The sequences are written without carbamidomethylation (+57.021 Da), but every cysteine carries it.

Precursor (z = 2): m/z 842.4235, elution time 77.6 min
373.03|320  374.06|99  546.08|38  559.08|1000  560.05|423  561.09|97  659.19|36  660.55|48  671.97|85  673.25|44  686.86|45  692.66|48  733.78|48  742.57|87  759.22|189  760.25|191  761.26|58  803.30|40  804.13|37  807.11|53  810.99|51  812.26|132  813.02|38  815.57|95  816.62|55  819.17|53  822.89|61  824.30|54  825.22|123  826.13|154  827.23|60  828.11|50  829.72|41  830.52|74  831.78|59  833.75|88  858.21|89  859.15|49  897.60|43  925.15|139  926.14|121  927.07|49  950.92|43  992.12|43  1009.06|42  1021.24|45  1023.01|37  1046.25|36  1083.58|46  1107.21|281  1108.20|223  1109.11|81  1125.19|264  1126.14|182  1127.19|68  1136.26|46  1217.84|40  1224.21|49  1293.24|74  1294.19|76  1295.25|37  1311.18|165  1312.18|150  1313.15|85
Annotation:
373.03 → y3 +PTR
559.08 → y4 +W
759.22 → y6 +SI
858.21 → y7 +V
1021.24 → y8 +Y
1136.26 → y9 +D
826.13 → b7
925.15 → b8 +V
1125.19 → b10 +SI
1107.21 → b10-18
374.06 → y3+i
560.05 → y4+i
827.23 → b7+i
859.15 → y7+i
1108.20 → b10-18+i
1126.14 → b10+i
Putative peptide: AELFSDYVSIWPTR (almost certain, 99%)
PTMs: none; Calculated monoisotopic mass: 1682.8304 Da; Precursor mass error: +1.2 ppm; Explained intensity: 53%; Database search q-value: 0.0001; Measured neutral mass: 1682.832 Da; Order taken from the database: A1-S5, S9-I10, P12-R14

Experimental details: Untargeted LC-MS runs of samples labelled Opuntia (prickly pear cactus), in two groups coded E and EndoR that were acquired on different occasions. Digestion was done with trypsin. Note that fragmentation was by CID. Fragment m/z values are accurate only to about 0.5.